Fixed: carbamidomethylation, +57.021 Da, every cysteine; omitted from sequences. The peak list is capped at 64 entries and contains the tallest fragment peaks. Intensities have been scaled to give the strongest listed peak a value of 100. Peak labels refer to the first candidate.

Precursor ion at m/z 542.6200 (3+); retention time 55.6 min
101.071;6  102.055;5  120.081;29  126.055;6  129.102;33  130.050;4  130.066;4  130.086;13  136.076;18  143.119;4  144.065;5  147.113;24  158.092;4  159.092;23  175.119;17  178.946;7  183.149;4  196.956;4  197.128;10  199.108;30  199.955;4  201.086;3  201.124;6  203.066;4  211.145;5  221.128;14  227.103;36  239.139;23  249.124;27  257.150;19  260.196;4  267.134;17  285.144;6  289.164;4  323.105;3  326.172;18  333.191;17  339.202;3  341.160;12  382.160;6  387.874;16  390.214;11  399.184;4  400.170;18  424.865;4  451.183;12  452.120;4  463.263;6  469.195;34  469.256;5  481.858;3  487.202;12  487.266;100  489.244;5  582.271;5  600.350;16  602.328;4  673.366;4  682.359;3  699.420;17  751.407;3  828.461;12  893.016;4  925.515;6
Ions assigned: y4 = 487.266, int(PE) = 227.103, b4-18 = 469.195, y1-18 = 129.102, int(TP) = 199.108, y1 = 147.113, imm(W) = 159.092, a2 = 257.150, int(PEV) = 326.172, b3 = 400.170, y6 = 699.420, b2-18 = 267.134, y2 = 333.191, y5 = 600.350, y1-17 = 130.086, b4 = 487.202, int(PGW) = 341.160, y7 = 828.461, y3 = 390.214, b3-18 = 382.160, y8 = 925.515, y8^2+ = 463.263, b2 = 285.144, int(SI) = 201.124, int(LP) = 211.145, y4-18 = 469.256, b5-18 = 582.271, imm(E) = 102.055, a1 = 144.065, int(LP-28) = 183.149, int(DS) = 203.066
Peptide matches:
#1 (+42.01)-ELDSITPEVLPGWK, 99%
Modifications: acetylation on the N-terminus
Molecular formula: C75H116N16O24
Explained intensity: 67%
From protein: MICOS complex subunit MIC60 (IMMT, Q16891)
Protein positions: 372-385
Organism: Homo sapiens

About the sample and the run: Source organism: Homo sapiens. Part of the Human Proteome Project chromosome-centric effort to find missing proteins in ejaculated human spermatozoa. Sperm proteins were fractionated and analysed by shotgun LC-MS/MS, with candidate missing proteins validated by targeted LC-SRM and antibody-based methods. Recorded for this sample: material: ejaculated spermatozoa. Proteins were cut into peptides with trypsin. Acquired with HCD fragmentation.